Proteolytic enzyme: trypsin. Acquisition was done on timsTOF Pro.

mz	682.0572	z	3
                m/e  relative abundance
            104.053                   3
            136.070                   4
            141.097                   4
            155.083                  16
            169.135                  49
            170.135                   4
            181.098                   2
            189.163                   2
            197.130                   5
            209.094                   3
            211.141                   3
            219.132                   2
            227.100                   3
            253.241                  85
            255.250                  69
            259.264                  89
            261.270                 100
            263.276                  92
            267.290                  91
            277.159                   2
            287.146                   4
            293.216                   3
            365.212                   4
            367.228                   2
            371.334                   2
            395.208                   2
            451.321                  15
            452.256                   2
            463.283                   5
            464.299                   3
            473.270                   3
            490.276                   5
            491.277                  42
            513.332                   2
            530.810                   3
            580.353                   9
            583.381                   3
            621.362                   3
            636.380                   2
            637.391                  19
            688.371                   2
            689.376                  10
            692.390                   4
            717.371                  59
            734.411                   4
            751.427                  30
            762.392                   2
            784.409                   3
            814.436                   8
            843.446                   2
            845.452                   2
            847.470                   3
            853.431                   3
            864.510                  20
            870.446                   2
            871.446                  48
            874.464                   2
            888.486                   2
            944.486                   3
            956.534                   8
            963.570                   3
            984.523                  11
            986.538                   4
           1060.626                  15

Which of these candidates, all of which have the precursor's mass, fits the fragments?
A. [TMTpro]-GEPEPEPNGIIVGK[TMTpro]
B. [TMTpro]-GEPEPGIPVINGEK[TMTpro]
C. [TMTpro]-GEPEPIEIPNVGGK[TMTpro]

Answer B: [TMTpro]-GEPEPGIPVINGEK[TMTpro].

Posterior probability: 0.99
Annotated peaks:
717.371 → b4
871.446 → b6
491.277 → b2
751.427 → y4
864.510 → y5
637.391 → y3
1060.626 → y7
451.321 → y1
984.523 → b7
689.376 → a4
580.353 → y2
956.534 → a7
814.436 → b5
463.283 → a2
734.411 → y4-NH3
847.470 → y5-NH3
963.570 → y6
530.810 → y7++
473.270 → b2-H2O
853.431 → b6-H2O
843.446 → a6